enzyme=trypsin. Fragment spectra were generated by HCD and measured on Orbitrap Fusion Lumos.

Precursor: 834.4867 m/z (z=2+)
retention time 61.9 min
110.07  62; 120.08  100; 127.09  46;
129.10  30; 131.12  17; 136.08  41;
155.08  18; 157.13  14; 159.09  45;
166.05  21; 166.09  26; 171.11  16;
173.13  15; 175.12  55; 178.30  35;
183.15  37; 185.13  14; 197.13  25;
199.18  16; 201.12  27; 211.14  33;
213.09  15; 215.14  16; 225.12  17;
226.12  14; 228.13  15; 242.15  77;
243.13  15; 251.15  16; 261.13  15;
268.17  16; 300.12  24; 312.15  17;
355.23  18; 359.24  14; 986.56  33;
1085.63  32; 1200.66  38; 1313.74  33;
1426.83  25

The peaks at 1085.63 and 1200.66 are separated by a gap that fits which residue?
A residue mass of 115.03, that of aspartate (D), matches the observed gap of 115.03.

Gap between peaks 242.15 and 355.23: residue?
Between the peaks lies a gap of 113.08, matching leucine or isoleucine (L/I), for which the residue mass is 113.08.

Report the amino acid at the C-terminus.
Arginine, symbol R.

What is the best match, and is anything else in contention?
IQLIDVSNILAEAIR (99%)

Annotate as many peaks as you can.
mz,ion
175.12,y1+
225.12,b2-NH3+
242.15,b2+
355.23,b3+
359.24,y3+
986.56,y9+
1085.63,y10+
1200.66,y11+
1313.74,y12+
1426.83,y13+

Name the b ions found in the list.
b2 and b3.

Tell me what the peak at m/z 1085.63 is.
The peak at m/z 1085.63 is the ion y10+, which here means the last 10 residues (VSNILAEAIR), charge 1+.